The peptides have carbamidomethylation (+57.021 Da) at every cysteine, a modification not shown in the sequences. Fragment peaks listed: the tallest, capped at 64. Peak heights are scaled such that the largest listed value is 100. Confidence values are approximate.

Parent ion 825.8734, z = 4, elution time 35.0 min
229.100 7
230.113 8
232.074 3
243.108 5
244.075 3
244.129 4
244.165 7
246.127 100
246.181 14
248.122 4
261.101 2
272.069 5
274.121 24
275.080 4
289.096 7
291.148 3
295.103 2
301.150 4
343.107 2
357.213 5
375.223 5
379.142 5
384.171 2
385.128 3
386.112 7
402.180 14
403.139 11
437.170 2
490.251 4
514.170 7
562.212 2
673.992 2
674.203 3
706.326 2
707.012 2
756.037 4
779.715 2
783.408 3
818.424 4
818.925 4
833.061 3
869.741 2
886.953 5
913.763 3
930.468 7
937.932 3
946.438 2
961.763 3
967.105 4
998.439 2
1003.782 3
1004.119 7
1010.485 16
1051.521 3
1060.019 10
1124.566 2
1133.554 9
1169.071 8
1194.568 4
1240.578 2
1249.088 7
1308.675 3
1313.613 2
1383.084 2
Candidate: CIQCNQCAFVCSHATIRPFMLSEDEVK, 99%
Bond coverage: 16 of 26; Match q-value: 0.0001; Protein: Pyruvate:ferredoxin oxidoreductase (nifJ, C7GD83); Location: 697-723; Species: Roseburia intestinalis; Observed mass: 3299.464 Da; Stretches of unproven order: C1-I2, N5-Q6, A14-R17, P18-L21, S22-E23, V26-K27
Ions assigned: 246.18 [y2], 375.22 [y3], 490.25 [y4], 706.33 [y6], 1194.57 [y10], 818.42 [y14^2+], 886.95 [y15^2+], 930.47 [y16^2+], 1010.49 [y17^2+], 673.99 [y17^3+], 1060.02 [y18^2+], 707.01 [y18^3+], 1133.55 [y19^2+], 756.04 [y19^3+], 1169.07 [y20^2+], 779.72 [y20^3+], 1249.09 [y21^2+], 833.06 [y21^3+], 913.76 [y23^3+], 967.11 [y24^3+], 274.12 [b2], 402.18 [b3], 562.21 [b4], 357.21 [y3-18], 1240.58 [y21-17^2+], 384.17 [b3-18], 246.13 [a2], 232.07 [CA internal], 243.11 [NQ internal], 261.10 [QC-28 internal], 275.08 [CN internal], 289.10 [QC internal], 379.14 [CAF internal], 385.13 [CSH internal], 403.14 [QCN internal], 818.93 [y14^2+ isotope]

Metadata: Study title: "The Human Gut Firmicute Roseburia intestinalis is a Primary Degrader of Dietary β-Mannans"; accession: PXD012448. The origin of the sample is Roseburia intestinalis L1-82. Proteins were subjected to digestion with trypsin. Instrument = Q Exactive; fragmentation = HCD.